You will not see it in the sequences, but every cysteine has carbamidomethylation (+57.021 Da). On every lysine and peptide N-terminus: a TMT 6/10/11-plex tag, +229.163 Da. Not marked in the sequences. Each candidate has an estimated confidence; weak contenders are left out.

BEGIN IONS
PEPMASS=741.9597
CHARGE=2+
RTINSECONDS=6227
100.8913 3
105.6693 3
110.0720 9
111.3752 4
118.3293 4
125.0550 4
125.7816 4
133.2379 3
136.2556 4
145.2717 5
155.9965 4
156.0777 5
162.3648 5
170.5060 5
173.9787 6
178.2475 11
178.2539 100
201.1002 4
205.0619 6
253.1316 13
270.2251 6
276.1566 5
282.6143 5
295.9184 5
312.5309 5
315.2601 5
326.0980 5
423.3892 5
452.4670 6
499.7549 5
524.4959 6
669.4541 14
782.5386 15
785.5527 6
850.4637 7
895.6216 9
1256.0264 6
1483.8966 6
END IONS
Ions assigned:
  782.5386 b5
  669.4541 b4
  253.1316 y2
  110.0720 imm(H)
  895.6216 b6
  156.0777 y1
  315.2601 a1
Shortlist: {"ILNVLLHPTPH": "99%"}
Modifications: only the fixed ones
Calculated monoisotopic mass: 1481.8921 Da
Backbone bonds with an ion: 5 of 10
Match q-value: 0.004
From protein: Polysulphide reductase NrfD (Dhaf_0260, B8G0Q9)
Measured neutral mass: 1481.905 Da
Peptide ends: one end was not made by the enzyme

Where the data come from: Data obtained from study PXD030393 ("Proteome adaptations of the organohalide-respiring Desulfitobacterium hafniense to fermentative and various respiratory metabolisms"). The sample originates from Desulfitobacterium hafniense DCB-2. Conditions of this sample: strain: DCB-2; material: cells; extract: OFF-Gel peptide fraction; fraction: 10. Digest: trypsin. The spectra come from Orbitrap Fusion Lumos, and fragmentation was by HCD.